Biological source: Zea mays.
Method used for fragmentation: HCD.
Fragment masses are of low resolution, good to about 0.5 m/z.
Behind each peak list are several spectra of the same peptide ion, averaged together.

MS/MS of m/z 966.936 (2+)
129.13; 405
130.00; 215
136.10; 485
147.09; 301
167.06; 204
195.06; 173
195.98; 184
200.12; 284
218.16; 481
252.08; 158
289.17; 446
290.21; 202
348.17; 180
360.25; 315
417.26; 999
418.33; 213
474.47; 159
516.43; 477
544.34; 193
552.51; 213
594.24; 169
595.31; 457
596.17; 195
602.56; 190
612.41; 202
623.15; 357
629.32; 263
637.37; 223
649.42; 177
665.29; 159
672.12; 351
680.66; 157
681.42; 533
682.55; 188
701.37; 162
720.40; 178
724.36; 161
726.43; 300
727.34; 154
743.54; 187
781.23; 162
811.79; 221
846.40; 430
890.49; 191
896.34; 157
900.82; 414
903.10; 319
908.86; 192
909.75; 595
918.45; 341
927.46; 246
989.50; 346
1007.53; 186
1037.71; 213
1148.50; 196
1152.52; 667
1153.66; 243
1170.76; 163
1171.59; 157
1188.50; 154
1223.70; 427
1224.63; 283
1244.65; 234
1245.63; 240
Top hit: GSS(ph)FNHADFFNIVGAAAK [likely, 65%]; GS(ph)SFNHADFFNIVGAAAK [long shot, 30%]
Positional isomers that this scan does not fully resolve.
Peak assignments (first sequence): {"129.13": "y1-H2O+", "147.09": "y1+", "200.12": "y2-H2O+", "218.16": "y2+", "289.17": "y3+", "360.25": "y4+", "417.26": "y5+", "418.33": "y5+ M+1", "516.43": "y6+", "629.32": "y7+", "726.43": "y8-NH3+", "727.34": "y8-NH3+ M+1", "743.54": "y8+", "781.23": "b7+", "890.49": "y9+", "896.34": "b8+", "1037.71": "y10+", "1152.52": "y11+", "1153.66": "y11+ M+1", "1223.70": "y12+", "1224.63": "y12+ M+1"}